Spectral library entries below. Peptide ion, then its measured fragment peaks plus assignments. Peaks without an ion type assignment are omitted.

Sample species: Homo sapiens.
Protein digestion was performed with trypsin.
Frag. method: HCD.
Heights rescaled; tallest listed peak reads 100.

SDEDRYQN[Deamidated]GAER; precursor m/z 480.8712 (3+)
101.071	5	immonium Q
102.055	9	immonium E
136.076	13	immonium Y
158.092	3	y(1)-NH3
175.071	33	a(2)
175.119	19	y(1)
185.055	3	b(2)-H2O
201.086	3	int(AE)
203.066	34	b(2)
217.081	4	int(DE-CO)
227.065	3	int(DE-H2O)
245.076	5	int(DE)
304.160	4	y(2)
329.152	3	y(6)-H2O^2
375.198	4	y(3)
383.163	2	int(EDR-H2O)
401.175	3	int(EDR)
432.219	39	y(4)
489.224	3	y(8)-NH3^2
497.737	20	y(8)^2
529.232	4	y(5)-H2O
530.221	5	y(5)-NH3
546.739	8	y(9)-NH3^2
547.244	36	y(5)
555.251	43	y(9)^2
563.258	6	int(DRYQ)
585.221	3	b(5)-H2O
603.232	5	b(5)
610.766	22	y(10)-H2O^2
611.263	26	y(10)-NH3^2
619.772	100	y(10)^2
658.272	5	y(6)-NH3
668.279	3	y(11)-H2O^2
668.776	6	y(11)-NH3^2
675.306	6	y(6)
677.285	36	y(11)^2
748.288	3	b(6)-H2O
766.296	4	b(6)
Match confidence: very high

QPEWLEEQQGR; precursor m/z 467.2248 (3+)
101.071	19	a(1)
102.055	100	immonium E
158.092	16	y(1)-NH3
159.091	37	immonium W
175.119	39	y(1)
208.108	24	b(2)-H2O
209.091	20	b(2)-NH3
215.138	12	int(LE-CO)
232.140	56	y(2)
241.081	24	int(EE-H2O)
243.132	12	int(LE)
259.092	10	int(EE)
316.129	12	int(EW)
337.150	10	b(3)-H2O
338.133	19	b(3)-NH3
343.171	19	y(3)-NH3
360.198	68	y(3)
470.249	10	y(4)-H2O
471.230	33	y(4)-NH3
488.255	57	y(4)
523.230	29	b(4)-H2O
524.215	35	b(4)-NH3
541.238	13	b(4)
599.292	19	y(5)-H2O
617.298	63	y(5)
654.327	14	b(5)
728.329	20	y(6)-H2O
746.340	25	y(6)
765.355	19	b(6)-H2O
Match confidence: very high